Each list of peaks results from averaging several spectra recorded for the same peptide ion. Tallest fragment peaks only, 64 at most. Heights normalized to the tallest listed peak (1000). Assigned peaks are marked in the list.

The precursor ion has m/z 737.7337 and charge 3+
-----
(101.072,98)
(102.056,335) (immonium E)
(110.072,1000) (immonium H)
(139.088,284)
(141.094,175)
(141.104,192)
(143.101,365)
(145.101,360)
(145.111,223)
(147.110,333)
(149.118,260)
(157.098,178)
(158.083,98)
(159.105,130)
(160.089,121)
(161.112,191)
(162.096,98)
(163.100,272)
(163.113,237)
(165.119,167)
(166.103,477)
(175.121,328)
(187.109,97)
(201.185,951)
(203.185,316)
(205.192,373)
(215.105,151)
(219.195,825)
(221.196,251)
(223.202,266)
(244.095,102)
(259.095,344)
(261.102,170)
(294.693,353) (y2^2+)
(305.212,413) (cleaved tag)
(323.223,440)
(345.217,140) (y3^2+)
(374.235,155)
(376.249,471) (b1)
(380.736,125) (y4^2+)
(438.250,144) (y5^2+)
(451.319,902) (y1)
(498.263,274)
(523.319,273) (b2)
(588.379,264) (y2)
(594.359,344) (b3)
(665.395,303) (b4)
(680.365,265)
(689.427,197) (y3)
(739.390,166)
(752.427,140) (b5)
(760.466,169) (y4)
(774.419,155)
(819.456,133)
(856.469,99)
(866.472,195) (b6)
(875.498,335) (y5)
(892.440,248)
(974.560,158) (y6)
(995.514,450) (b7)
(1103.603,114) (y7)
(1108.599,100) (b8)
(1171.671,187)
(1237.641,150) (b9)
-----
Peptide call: [+304.2054]-AFAASNELEVN[+0.9840]ATHK[+304.2054] [99%]
Molecular formula: C83[13C]14H155N25[15N]2O31
Calculated mass: 2210.1793 Da
Explained intensity: 40%
Bond coverage: 14 of 14
Protein match: Aconitate hydratase A (acnA, P25516)
Organism: Escherichia coli

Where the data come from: This sample is of Escherichia coli origin. The peptide ions were fragmented by HCD.